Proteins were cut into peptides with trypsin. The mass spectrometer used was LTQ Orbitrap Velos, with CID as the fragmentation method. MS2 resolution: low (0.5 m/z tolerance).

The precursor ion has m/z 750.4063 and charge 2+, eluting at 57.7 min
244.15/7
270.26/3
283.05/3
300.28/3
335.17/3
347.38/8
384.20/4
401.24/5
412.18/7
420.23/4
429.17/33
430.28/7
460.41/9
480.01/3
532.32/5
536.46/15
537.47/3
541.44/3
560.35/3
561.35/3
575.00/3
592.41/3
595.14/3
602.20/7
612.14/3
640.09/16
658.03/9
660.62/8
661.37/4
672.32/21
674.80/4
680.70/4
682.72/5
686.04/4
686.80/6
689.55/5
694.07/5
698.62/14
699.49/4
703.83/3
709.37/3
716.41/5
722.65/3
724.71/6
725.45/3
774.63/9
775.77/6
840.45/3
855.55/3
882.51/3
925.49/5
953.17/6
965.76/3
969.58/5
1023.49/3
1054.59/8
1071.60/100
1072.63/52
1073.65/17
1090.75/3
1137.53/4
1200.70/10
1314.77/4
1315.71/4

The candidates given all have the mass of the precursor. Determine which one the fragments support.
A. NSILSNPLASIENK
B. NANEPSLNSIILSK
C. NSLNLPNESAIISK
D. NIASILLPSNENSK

B, peptide NANEPSLNSIILSK.

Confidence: near certain
What each peak is: 283.05 b3-17, 300.28 b3, 347.38 y3, 401.24 a4, 412.18 b4-17, 429.17 b4, 430.28 b4 13C, 460.41 y4, 536.46 y10^2, 658.03 y12^2, 660.62 y6, 709.37 b7-17, 774.63 y7, 775.77 y7 13C, 840.45 b8, 1023.49 b10-17, 1054.59 y10-17, 1071.60 y10, 1072.63 y10 13C, 1200.70 y11, 1314.77 y12